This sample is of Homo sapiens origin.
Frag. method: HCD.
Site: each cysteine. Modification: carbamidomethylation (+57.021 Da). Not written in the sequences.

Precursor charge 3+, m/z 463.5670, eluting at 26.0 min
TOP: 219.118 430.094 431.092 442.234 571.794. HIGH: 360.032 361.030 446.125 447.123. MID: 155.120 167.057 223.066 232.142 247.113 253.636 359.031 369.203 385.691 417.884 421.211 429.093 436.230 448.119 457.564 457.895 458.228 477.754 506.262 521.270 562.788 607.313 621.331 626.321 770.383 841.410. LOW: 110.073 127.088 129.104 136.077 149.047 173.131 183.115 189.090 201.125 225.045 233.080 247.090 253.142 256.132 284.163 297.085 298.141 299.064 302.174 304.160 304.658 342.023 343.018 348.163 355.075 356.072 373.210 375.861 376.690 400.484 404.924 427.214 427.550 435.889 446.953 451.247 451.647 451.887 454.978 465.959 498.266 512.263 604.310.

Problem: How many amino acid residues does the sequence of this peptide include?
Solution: Residues: 12.

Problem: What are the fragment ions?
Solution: [(110.073, "H immonium"), (136.077, "Y immonium"), (183.115, "b2-CH4SO+"), (219.118, "a2+"), (232.142, "y2+"), (247.113, "b2+"), (253.636, "y4++"), (284.163, "b3-CH4SO+"), (302.174, "TSL internal"), (304.160, "y5++"), (348.163, "b3+"), (369.203, "y3+"), (373.210, "TSLA internal"), (376.690, "y6-H2O++"), (385.691, "y6++"), (421.211, "y7++"), (442.234, "parent-CH4SO+++"), (457.564, "parent-H2O+++"), (457.895, "parent-NH3+++"), (458.228, "parent-NH3+++ M+1"), (477.754, "y8++"), (506.262, "y4+"), (512.263, "y9-H2O++"), (521.270, "y9++"), (562.788, "y10-H2O++"), (571.794, "y10++"), (607.313, "y5+"), (621.331, "y11++"), (770.383, "y6+"), (841.410, "y7+")]

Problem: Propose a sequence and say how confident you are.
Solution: M[Oxidation]VTSLAYTHHGR
Confidence in the match: 99%

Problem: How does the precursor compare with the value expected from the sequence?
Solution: The theoretical value, m/z 463.5628, yields a relative error of +9.0 ppm.

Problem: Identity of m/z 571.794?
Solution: m/z 571.794 is y10++: the last 10 residues (TSLAYTHHGR), charge 2+.

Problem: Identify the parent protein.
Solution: 26S proteasome non-ATPase regulatory subunit 5 (PSMD5, Q16401), residues 230 to 241.